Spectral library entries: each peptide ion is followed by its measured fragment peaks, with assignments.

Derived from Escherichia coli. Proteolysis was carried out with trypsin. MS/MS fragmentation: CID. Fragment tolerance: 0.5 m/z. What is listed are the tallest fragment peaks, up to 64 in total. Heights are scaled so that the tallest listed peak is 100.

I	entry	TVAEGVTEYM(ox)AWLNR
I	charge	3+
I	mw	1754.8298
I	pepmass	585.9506
#m/z  intensidade  atribuição
778.2  100  y(13)++
600.3  94  y(9)++
778.9  66
568.1  55
557.2  47  b(6)
576.7  46
549.4  38  b(10)++
402.2  37  y(3)
659.3  36  y(5)
677.8  31  b(12)++
734.4  30  b(13)++
577.4  30
485.3  27  y(7)++
769.4  26  y(13)-H2O++ or b(8)-H2O
541.2  25
645.3  24
569.1  22
539.2  20  b(6)-H2O
403.3  20
558.2  19  b(6) 13C
540.1  18
289.2  18  y(2)
573.5  18
663.9  18
571.1  17
564.4  17
550.9  17
644.3  16
787.2  16  b(8)
550.2  16
1168.4  14  b(11)
526.3  14
542.1  12
475.8  12  b(9)++
521.5  12
658.3  12  b(7)
774.2  11
950.3  11  b(9)
770.3  11
591.9  11
806.3  10  y(6)
678.8  10
742.9  10  y(12)++
527.2  10
512.1  10
574.2  10
1025.4  10
201.1  10  b(2)
944.3  10
791.4  9  b(14)++
660.3  9  y(5) 13C
599.3  9
725.4  9  b(13)-H2O++
535.3  8
612.2  8
401.2  8  b(4)
258.0  8
563.4  8
528.2  8
969.4  8  y(7)
272.1  8
579.6  8
330.2  7
529.3  7
How sure: 0.99

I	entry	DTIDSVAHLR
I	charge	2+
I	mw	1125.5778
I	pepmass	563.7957
#m/z  intensidade  atribuição
554.8  100  parent-H2O++
797.4  63  y(7)
496.2  47  y(4)
546.2  45
682.3  41  y(6)
455.8  40  y(8)++
499.3  40
545.4  30
425.2  26  y(3)
470.8  23
519.5  21
506.2  20  y(9)++
541.5  20
595.2  18  y(5)
839.2  17  b(8)
547.1  16
445.9  14
497.1  14  y(4) 13C
528.1  14
930.4  13
479.2  13  y(4)-NH3
520.1  13
798.3  13  y(7) 13C
288.1  13  y(2)
554.0  13
312.1  12  b(3)-H2O
532.1  12  b(5)
551.4  11
555.7  11
399.1  11  y(7)++
412.0  11
957.4  11
488.0  11
557.6  10
910.4  10  y(8)
772.3  10
305.1  10
683.3  9  y(6) 13C
445.0  9  b(4)
443.9  9
390.2  9
548.9  8
498.3  8
613.2  8  b(6)-H2O
471.9  8
514.2  8  b(5)-H2O
731.7  8
778.2  7
535.1  7
631.3  7  b(6)
500.2  7
542.8  7
504.1  7  a(5)
446.7  7
533.1  7
426.0  7  y(3) 13C
481.8  6
811.0  6
952.4  6  b(9)
470.0  6
518.2  6
650.7  6
537.1  6
552.1  6
How sure: 0.99

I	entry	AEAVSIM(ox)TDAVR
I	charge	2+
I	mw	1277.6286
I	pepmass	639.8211
#m/z  intensidade  atribuição
908.3  100  y(8)
621.2  41
622.1  38
440.1  33  b(5)-H2O
630.6  33  parent-H2O++
708.2  28  y(6)
821.3  24  y(7)
539.7  23  y(10)++
371.2  18  b(4)
909.3  18  y(8) 13C
272.1  18  b(3)
353.1  15  b(4)-H2O
343.2  14  a(4)
458.2  14  b(5)
1007.4  13  y(9)
422.2  13
441.2  13  b(5)-H2O 13C
565.9  12
631.3  12
561.2  11  y(5)
585.2  10
603.2  10
454.3  10
604.2  9
586.2  8
1104.4  8  b(11)
618.2  8
201.1  8  b(2)
571.2  7  b(6)
504.1  7
709.2  7  y(6) 13C
596.1  7
553.2  6  b(6)-H2O
1078.5  6  y(10)
382.2  6
573.2  6
617.4  6
773.6  6
530.5  5
520.1  5
240.1  5
890.4  5  y(8)-H2O
623.2  5
575.2  5
460.1  5  y(4)
345.2  5  y(3)
934.3  5  b(9)
607.8  4
1008.3  4  y(9) 13C
532.0  4
595.2  4
774.3  4
389.4  4
533.1  4
822.3  4  y(7) 13C
563.6  4
269.1  4
383.1  4
1005.3  4  b(10)
258.0  4
601.0  4
412.1  4
574.2  3
423.1  3
How sure: 0.99

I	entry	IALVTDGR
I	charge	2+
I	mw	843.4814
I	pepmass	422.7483
#m/z  intensidade  atribuição
551.2  100
413.5  77  parent-H2O++
452.2  45
295.1  40
660.3  39  y(6)
391.1  37
405.0  31
214.1  27  y(2)-H2O
414.2  22
448.1  22  y(4)
394.1  20
547.2  19  y(5)
185.1  18  b(2)
391.8  15
387.0  14
397.2  14  b(4)
496.2  13
349.8  12
602.3  12
400.6  10
395.1  10
661.2  10  y(6) 13C
298.1  9  b(3)
359.0  9
416.6  9
408.1  7
369.3  7
232.1  6  y(2)
545.2  6
157.1  6
330.5  6
731.3  6  y(7)
405.8  5
253.1  5
552.2  5
449.1  5  y(4) 13C
546.3  5
404.1  5
347.1  5  y(3)
351.8  4
231.1  4
415.2  4
147.2  4
278.0  4
548.1  4  y(5) 13C
215.1  4
392.7  4
589.2  4
365.9  4
322.0  4
456.6  3
645.3  3
260.1  3
384.1  3
698.2  3
153.0  3
243.1  3
331.1  3
388.1  3
614.2  3
373.5  3
249.0  3
299.1  3
238.9  3
How sure: 0.99

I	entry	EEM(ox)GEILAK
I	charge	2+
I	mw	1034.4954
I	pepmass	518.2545
#m/z  intensidade  atribuição
509.4  100  parent-H2O++
500.1  38
444.2  20  y(4)
388.1  15  b(3)-H2O
331.2  14  y(3)
687.2  13  b(6)-H2O
574.1  13  b(5)-H2O
477.2  12
389.3  12
630.3  11  y(6)
820.2  9
508.6  9
800.2  9  b(7)-H2O
482.2  9
218.1  8  y(2)
485.8  8
871.3  7  b(8)-H2O
501.2  7
591.4  6
819.3  5
503.1  5
490.1  5
445.1  5
496.0  5
474.3  5
746.2  5
405.4  5
483.0  5
487.9  4
512.1  4
818.3  4  b(7)
592.2  4
491.3  4
811.4  4
459.1  4
433.6  3
496.8  3
387.2  3
403.1  3
631.3  3  y(6) 13C
669.1  3
390.3  3
486.9  3
426.1  3
503.8  3
429.2  3
497.8  3
464.1  3
506.2  3
461.4  3
821.3  3
381.1  3
889.2  3
801.2  3  b(7)-H2O 13C
478.1  3
575.1  3  b(5)-H2O 13C
866.3  3
414.2  3
888.3  2  y(8)-H2O
447.1  2
590.2  2
456.1  2
412.9  2
460.3  2
How sure: 0.99

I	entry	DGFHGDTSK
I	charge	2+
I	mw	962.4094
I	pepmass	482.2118
#m/z  intensidade  atribuição
473.1  100  parent-H2O++
424.7  56  y(8)++
446.7  24
629.1  20  b(6)
507.2  20  y(5)
644.2  20  y(6)
335.1  20  y(3)
322.7  16  y(6)++
464.2  15
476.3  15
765.3  12
460.1  11
457.1  10  b(4)
465.1  10
425.3  10
470.6  8
666.2  7
396.2  7
466.7  5
605.4  5
438.2  5
441.0  4
422.2  4
658.9  4
439.5  4
429.2  4
375.1  4
622.3  4
630.1  4  b(6) 13C
451.7  4
514.1  4  b(5)
308.1  4
442.6  3
817.2  3  b(8)
200.1  3
645.2  3  y(6) 13C
474.3  3
463.4  3
418.1  3
461.9  3
403.9  3
449.5  3
467.7  3
175.0  3
407.4  3
443.9  3
461.0  3
450.3  2
799.2  2  b(8)-H2O
299.2  2
458.1  2  b(4) 13C
336.0  2
451.0  2
271.1  2
611.2  2  b(6)-H2O
416.2  2
320.1  2  b(3)
430.0  2
469.9  2
586.5  2
354.0  2
508.1  2  y(5) 13C
452.8  2
835.2  2
How sure: 0.99